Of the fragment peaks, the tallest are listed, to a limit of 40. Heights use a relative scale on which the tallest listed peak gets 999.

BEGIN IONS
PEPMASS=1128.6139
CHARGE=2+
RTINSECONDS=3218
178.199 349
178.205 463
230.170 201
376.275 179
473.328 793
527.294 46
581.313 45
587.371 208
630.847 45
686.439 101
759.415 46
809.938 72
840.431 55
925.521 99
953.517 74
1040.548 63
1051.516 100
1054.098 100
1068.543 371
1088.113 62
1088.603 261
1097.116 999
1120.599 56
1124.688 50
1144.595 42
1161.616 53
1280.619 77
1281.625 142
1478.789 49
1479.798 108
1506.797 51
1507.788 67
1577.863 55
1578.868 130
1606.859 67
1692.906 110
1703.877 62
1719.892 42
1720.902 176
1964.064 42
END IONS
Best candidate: RLQEQNAIDM[Oxidation]EIIVNPK[TMT6plex]
Match confidence: confident
Modifications: oxidation on M10 and a TMT 6/10/11-plex tag on K17
Monoisotopic mass: 2255.2147 Da
Precursor error: -0.6 ppm
Intensity explained: 42%
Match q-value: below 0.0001
Protein: UTP--glucose-1-phosphate uridylyltransferase (Ugp2, Q91ZJ5)
Precursor neutral mass: 2255.213 Da
What each peak is: 230.170 whole tag; 376.275 y1+; 473.328 y2+; 527.294 b4+; 587.371 y3+; 686.439 y4+; 840.431 b7+; 925.521 a8+; 953.517 b8+; 1040.548 a9+; 1051.516 b9-NH3+; 1068.543 b9+; 1124.688 y8-CH4SO+; 1280.619 b11-CH4SO+; 1506.797 b13-CH4SO+; 1507.788 b13-CH4SO+ isotope; 1719.892 b15-CH4SO+

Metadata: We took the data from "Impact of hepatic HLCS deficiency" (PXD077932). The sample under study is from Mus musculus. The sample: run type: fraction series; material: liver; genotype: Hlcs floxed; time: 24 h fasted; tmt mix: eGFP-injected control and iCre-injected Hlcs liver knockout; fraction: 22. Enzyme: trypsin. Instrument: Orbitrap Fusion Lumos, HCD.